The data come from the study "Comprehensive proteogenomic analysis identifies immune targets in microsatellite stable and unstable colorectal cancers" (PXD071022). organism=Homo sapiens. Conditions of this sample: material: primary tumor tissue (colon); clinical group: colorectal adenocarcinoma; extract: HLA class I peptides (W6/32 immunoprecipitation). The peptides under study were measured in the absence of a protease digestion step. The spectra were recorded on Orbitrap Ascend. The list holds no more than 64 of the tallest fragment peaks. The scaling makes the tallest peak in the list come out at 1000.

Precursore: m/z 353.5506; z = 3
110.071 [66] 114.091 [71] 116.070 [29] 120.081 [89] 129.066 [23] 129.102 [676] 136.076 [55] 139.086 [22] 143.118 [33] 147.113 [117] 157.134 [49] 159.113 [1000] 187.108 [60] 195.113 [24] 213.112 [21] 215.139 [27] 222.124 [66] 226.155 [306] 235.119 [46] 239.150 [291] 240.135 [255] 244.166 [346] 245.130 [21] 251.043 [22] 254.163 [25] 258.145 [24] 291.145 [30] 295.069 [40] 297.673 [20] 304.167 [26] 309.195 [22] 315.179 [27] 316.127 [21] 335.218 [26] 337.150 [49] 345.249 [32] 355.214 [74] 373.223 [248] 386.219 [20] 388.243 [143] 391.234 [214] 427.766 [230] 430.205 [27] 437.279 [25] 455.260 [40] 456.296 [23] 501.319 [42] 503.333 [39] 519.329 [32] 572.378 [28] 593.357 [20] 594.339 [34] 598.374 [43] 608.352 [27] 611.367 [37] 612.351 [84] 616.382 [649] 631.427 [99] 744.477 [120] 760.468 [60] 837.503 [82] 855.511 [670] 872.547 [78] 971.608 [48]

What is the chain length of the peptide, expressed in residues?
Residues: 9.

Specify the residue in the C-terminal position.
K (lysine).

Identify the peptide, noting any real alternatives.
- SVQKPKFPK (very high, 99%)

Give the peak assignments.
* 120.081 = F immonium
* 129.102 = y1-H2O
* 147.113 = y1
* 159.113 = a2
* 187.108 = b2
* 226.155 = y2-H2O
* 244.166 = y2
* 245.130 = int FP
* 373.223 = y3-H2O
* 391.234 = y3
* 501.319 = y4-H2O
* 519.329 = y4
* 616.382 = y5
* 744.477 = y6
* 855.511 = y7-NH3
* 971.608 = y8